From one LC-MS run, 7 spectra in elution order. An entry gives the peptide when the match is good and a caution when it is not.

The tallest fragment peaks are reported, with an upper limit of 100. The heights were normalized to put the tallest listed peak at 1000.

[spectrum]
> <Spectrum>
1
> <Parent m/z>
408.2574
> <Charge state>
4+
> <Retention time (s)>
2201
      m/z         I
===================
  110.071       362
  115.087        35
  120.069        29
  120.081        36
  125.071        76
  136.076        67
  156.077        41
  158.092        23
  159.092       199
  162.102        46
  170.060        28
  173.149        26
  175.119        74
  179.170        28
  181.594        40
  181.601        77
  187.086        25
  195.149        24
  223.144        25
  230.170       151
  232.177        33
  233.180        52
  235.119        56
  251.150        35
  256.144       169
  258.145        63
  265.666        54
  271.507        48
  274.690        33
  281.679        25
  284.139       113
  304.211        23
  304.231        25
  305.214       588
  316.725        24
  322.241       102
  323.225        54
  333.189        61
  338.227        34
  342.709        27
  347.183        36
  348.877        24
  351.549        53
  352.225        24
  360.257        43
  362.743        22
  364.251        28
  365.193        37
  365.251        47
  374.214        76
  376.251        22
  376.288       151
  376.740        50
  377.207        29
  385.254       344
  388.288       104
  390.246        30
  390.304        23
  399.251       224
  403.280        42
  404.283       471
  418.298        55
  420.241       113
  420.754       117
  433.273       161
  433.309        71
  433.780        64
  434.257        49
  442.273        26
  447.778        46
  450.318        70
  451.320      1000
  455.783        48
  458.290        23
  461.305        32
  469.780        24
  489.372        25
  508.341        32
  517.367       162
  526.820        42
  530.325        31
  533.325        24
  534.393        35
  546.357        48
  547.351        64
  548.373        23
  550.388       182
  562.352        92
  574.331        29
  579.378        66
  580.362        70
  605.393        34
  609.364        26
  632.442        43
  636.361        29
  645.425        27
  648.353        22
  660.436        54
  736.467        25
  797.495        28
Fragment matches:
ion	m/z
y1	451.320
y2	550.388
y3	736.467
b1	433.309
b2	547.351
b3	660.436
b4	797.495
b4 2+	399.251
b5 2+	447.778
b2-NH3	530.325
b2-NH3 2+	265.666
b4-H2O 2+	390.246
a3	632.442
int NIH	365.193
imm(H)	110.071
imm(W)	159.092
whole tag	305.214
Best candidate: [TMTpro]-KNIHPWVK[TMTpro]
ID confidence: about even
Next best: K[TMTpro]NIHPWVK[TMTpro] (about even)
Species: Mus musculus

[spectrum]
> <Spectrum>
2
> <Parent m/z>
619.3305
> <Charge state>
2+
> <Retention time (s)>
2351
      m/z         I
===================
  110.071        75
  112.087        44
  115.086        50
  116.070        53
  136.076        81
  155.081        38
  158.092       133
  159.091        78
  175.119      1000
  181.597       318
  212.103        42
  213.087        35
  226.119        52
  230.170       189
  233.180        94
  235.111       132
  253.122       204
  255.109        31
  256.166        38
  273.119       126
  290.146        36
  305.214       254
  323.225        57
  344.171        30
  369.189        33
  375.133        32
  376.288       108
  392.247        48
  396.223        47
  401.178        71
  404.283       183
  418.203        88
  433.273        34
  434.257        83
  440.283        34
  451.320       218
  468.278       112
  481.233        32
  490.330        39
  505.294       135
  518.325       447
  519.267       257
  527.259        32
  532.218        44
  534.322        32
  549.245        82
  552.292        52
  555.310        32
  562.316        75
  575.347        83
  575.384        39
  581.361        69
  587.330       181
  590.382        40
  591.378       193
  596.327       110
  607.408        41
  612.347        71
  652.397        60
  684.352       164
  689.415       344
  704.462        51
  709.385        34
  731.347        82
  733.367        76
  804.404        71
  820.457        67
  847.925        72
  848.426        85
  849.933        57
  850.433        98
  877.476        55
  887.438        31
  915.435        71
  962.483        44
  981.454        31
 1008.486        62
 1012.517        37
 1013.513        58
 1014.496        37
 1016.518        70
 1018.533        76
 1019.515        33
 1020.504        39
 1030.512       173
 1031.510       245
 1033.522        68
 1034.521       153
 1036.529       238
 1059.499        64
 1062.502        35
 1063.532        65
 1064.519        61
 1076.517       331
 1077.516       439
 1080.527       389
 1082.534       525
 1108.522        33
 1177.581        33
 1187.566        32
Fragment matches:
ion	m/z
y1	175.119
y2	290.146
y4	418.203
y5	549.245
y7	733.367
y8	804.404
b1	434.257
b2	505.294
b4	689.415
b5	820.457
b6	877.476
b8	1063.532
y1-NH3	158.092
y2-NH3	273.119
y4-NH3	401.178
y5-NH3	532.218
a3	590.382
int ALA	256.166
int MGAD	375.133
imm(R-NH3)	112.087
whole tag	305.214
Best candidate: [TMTpro]-T[Formyl]ALAMGADR
ID confidence: highly likely
Formula: C45[13C]7H89N13[15N]2O17S
Precursor error: +0.6 ppm
Backbone bonds with an ion: 7 of 8

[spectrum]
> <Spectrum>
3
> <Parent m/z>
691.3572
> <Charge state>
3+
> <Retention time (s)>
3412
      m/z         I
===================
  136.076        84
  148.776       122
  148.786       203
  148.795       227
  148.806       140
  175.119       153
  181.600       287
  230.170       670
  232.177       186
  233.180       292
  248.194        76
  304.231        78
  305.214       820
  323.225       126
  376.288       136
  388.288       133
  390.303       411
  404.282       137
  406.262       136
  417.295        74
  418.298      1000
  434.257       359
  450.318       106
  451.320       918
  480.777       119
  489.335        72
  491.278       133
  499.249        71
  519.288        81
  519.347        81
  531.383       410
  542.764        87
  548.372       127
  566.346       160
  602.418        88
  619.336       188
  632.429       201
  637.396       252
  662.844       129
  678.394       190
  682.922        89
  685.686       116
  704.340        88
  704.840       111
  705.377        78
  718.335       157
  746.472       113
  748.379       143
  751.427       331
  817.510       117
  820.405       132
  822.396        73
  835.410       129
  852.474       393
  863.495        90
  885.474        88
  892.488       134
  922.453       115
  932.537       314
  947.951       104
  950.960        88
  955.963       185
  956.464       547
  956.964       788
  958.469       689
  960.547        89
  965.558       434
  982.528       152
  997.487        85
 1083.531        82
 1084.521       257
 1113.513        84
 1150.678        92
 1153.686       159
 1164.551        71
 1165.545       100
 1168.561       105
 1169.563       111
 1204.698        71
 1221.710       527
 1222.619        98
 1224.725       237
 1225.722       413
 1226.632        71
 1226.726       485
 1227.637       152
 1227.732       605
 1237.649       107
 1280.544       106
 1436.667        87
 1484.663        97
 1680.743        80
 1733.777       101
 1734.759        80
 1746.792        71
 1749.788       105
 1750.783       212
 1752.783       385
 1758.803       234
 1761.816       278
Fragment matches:
ion	m/z
y1	451.320
y2	637.396
y4	885.474
y5	982.528
y8	1237.649
y9 2+	662.844
b1	434.257
b2	491.278
b3	619.336
b4	748.379
b5	835.410
a1	406.262
p-NH3 3+	685.686
whole tag	305.214
Best candidate: [TMTpro]-EGQESPASPPEWK[TMTpro] plus a sodium ion in place of a proton (+21.982 Da), site not determined
ID confidence: about even

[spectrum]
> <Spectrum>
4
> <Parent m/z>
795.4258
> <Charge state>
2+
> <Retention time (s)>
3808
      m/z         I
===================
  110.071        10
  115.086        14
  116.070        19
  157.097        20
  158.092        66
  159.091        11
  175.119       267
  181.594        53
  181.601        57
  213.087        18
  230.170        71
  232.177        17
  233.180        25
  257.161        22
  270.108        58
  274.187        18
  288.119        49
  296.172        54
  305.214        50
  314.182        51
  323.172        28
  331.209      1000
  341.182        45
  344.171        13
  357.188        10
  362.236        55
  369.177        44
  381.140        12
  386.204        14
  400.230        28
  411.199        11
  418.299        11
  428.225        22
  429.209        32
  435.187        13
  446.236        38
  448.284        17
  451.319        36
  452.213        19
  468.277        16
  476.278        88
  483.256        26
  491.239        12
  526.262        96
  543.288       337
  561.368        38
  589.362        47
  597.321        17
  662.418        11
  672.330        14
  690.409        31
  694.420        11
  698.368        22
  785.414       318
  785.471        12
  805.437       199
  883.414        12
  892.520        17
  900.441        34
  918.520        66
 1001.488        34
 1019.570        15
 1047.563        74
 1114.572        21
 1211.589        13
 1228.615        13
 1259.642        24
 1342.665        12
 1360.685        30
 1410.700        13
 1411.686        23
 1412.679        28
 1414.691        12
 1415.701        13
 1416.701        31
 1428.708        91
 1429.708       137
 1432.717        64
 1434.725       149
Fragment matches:
ion	m/z
y1	175.119
y2	274.187
y3	331.209
y4	446.236
y5	543.288
y6	672.330
y7	785.414
y8	900.441
y9	1001.488
y10	1114.572
y11	1228.615
b1	362.236
b2	476.278
b3	589.362
b4	690.409
b5	805.437
b6	918.520
b7	1047.563
b9	1259.642
y1-NH3	158.092
y2-NH3	257.161
y3-NH3	314.182
y4-H2O	428.225
y4-NH3	429.209
y5-NH3	526.262
y8-NH3	883.414
y11-NH3	1211.589
a2	448.284
a3	561.368
a4	662.418
a7	1019.570
int GV	157.097
int PN[Deamidated]	213.087
int PN[Deamidated]G	270.108
int PN[Deamidated]GV	369.177
whole tag	305.214
Best candidate: [TMTpro]-GNLTDLEPN[Deamidated]GVR
ID confidence: almost certain
Formula: C61[13C]7H113N17[15N]2O24
Precursor error: -0.7 ppm
Backbone bonds with an ion: 11 of 11
Species: Mus musculus

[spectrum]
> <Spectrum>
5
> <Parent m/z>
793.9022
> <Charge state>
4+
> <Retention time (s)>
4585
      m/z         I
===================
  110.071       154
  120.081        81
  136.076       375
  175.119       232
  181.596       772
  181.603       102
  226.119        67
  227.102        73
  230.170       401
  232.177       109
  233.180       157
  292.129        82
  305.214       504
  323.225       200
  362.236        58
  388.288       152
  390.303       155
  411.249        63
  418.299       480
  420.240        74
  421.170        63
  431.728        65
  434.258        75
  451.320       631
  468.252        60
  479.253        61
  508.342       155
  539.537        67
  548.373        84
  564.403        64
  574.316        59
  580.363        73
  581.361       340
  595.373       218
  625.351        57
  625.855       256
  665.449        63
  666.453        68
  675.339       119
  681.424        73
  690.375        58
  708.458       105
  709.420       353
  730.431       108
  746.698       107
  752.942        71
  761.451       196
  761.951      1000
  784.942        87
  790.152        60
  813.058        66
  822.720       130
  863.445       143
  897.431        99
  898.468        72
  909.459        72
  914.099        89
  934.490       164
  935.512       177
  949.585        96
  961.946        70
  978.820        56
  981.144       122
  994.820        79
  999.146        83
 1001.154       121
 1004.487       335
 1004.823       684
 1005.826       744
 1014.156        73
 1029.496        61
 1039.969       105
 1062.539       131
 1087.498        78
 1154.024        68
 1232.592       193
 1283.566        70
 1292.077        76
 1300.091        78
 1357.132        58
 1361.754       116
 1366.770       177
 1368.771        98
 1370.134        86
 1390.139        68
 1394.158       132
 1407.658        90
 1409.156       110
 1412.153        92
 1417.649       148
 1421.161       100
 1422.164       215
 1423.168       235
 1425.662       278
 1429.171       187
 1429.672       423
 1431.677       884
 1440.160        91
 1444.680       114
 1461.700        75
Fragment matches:
ion	m/z
y1	451.320
y2	508.342
y3	595.373
y4	708.458
y8 2+	625.855
y9 2+	690.375
y13 2+	909.459
y16 3+	746.698
y18 2+	1232.592
b1	418.299
b2	581.361
b3	709.420
b5	935.512
y15-NH3 2+	1029.496
a1	390.303
a3	681.424
int EYQ	421.170
imm(Y)	136.076
whole tag	305.214
Best candidate: [TMTpro]-LYQPEYQEVSTEEQREEISGK[TMTpro] plus a sodium ion in place of a proton (+21.982 Da), site not determined
ID confidence: highly likely
Species: Mus musculus

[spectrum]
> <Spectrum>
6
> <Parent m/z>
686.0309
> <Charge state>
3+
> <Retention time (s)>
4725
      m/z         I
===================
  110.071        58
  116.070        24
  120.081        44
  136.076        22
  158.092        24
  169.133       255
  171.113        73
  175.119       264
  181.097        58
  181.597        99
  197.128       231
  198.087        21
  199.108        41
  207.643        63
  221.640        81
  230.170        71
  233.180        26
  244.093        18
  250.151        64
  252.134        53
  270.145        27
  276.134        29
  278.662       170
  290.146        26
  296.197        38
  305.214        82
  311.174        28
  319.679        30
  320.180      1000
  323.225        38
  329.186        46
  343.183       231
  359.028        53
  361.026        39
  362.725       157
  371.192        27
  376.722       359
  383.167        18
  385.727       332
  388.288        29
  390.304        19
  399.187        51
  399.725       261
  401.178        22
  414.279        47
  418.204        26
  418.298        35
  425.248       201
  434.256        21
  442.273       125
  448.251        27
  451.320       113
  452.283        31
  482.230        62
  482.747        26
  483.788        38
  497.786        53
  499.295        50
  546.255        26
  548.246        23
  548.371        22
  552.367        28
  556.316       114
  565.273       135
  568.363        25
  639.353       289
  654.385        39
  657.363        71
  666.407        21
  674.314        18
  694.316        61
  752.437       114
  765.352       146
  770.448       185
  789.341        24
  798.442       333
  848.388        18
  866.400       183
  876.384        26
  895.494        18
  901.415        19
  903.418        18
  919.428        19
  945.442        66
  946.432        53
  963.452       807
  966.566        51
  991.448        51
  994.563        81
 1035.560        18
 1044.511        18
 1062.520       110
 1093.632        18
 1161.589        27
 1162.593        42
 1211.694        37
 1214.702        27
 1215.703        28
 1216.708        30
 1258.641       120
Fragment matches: -
Best candidate: unknown

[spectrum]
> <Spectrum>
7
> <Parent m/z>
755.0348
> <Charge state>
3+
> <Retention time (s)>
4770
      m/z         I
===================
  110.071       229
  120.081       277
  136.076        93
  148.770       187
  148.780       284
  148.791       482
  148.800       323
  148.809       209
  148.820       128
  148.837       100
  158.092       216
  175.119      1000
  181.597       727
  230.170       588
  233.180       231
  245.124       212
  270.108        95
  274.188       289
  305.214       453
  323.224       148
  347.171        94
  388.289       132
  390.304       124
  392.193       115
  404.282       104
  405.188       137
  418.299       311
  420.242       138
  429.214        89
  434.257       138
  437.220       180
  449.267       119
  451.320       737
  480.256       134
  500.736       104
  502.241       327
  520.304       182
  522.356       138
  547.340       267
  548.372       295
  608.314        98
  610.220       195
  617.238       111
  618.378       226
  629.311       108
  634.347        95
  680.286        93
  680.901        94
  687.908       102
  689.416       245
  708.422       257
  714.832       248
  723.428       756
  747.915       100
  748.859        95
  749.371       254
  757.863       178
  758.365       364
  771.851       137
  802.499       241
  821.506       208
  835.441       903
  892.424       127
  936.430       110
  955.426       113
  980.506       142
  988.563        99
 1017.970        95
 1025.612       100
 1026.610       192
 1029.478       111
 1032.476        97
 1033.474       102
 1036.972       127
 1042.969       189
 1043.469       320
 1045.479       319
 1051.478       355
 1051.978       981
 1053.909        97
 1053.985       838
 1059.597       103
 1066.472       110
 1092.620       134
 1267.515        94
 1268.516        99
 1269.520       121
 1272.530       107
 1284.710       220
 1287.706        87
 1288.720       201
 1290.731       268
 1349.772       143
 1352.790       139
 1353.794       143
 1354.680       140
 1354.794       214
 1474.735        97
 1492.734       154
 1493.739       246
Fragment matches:
ion	m/z
y1	175.119
y4	480.256
y5	608.314
y7	835.441
y11 2+	629.311
y13 2+	757.863
y17 2+	936.430
b2	449.267
b3	520.304
b4	634.347
b5	749.371
y1-NH3	158.092
y2-NH3	245.124
y3-NH3	392.193
y8-NH3	955.426
y13-H2O 2+	748.859
int QAF	347.171
imm(F)	120.081
whole tag	305.214
Best candidate: [TMTpro]-SGANDQETLADNIQAFSR with a sodium ion in place of a proton (+21.982 Da); the site is not settled
ID confidence: highly likely
Species: Mus musculus

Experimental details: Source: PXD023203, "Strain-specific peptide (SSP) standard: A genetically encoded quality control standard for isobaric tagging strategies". Sample: Mus musculus. Mouse liver proteins digested with trypsin, peptides labelled with TMTpro 16-plex, pooled 1:1 across channels, C18 SPE; Orbitrap Eclipse LC-MS with hrMS2, SPS-MS3 or RTS-MS3 acquisition, with or without FAIMS. Experimental condition: material: liver; mixed channels: liver from 8 mouse strains (129S1/SvImJ, A/J, C57BL/6J, CAST/EiJ, NOD/ShiLtJ, NZO/HlLtJ, PWK/PhJ, WSB/EiJ). Peptides were produced with trypsin as the protease. Fragmentation by HCD; spectra measured on Orbitrap Eclipse.